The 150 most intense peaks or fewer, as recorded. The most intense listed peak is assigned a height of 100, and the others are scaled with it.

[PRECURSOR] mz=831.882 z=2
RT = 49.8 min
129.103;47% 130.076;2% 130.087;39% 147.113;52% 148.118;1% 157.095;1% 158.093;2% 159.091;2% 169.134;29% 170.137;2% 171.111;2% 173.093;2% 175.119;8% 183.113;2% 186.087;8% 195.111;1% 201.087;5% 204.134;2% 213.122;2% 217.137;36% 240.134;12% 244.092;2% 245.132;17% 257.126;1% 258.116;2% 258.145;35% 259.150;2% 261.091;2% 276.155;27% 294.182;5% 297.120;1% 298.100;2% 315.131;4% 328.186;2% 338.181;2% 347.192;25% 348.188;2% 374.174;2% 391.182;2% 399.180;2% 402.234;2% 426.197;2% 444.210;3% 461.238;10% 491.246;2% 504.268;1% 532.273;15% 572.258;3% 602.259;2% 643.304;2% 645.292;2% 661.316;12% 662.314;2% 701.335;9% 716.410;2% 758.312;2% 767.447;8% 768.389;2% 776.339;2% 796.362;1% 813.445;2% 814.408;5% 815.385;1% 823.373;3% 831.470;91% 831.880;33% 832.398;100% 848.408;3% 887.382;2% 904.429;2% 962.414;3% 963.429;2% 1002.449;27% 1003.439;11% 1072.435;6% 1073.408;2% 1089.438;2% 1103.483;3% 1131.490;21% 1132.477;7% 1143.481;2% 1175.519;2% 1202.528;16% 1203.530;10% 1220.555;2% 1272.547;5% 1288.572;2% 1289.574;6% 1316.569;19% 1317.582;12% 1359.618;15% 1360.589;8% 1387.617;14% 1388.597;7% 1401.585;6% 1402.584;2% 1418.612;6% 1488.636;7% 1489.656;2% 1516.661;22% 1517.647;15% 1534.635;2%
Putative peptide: LMENGRWDEANAEK (99%)
Molecular formula: C69H107N21O25S
Theoretical neutral mass: 1661.7468 Da
Explained intensity: 60%
Cleavages seen: 10 of 13
Protein: Oxysterol-binding protein 1 (OSBP, P22059)
Species: Homo sapiens
Stretches of unproven order: L1-M2, N4-R6
Assignments: 147.11 y1 +K; 276.16 y2 +E; 347.19 y3 +A; 461.24 y4 +N; 532.27 y5 +A; 661.32 y6 +E; 776.34 y7 +D; 962.41 y8 +W; 1289.57 y11 +NGR; 645.29 y11^2; 1418.61 y12 +E; 245.13 b2 +LM; 374.17 b3 +E; 701.34 b6 +NGR; 444.21 b7^2 +W; 1002.45 b8 +D; 1131.49 b9 +E; 1202.53 b10 +A; 1316.57 b11 +N; 1387.62 b12 +A; 1516.66 b13 +E; 129.10 y1-H2O; 130.09 y1-NH3; 258.15 y2-H2O; 643.30 y6-H2O; 1272.55 y11-NH3; 1401.59 y12-NH3; 217.14 a2; 1288.57 a11; 1359.62 a12; 823.37 precursor-NH3^2; 831.88 precursor^2; 158.09 internal-AN-CO; 173.09 internal-EA-CO; 186.09 internal-AN; 201.09 internal-EA; 244.09 internal-EN; 257.13 internal-ANA; 261.09 internal-ME; 297.12 internal-EAN-H2O; 315.13 internal-EAN; 159.09 imm. W; 148.12 y1+i; 259.15 y2-H2O+i; 662.31 y6+i; 1203.53 b10+i; 1317.58 b11+i; 1402.58 y12-NH3+i

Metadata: The sample was taken from Homo sapiens. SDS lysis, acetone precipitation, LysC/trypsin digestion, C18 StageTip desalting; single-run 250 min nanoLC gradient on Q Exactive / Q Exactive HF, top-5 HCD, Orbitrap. Protease: trypsin. Spectra were acquired by HCD fragmentation.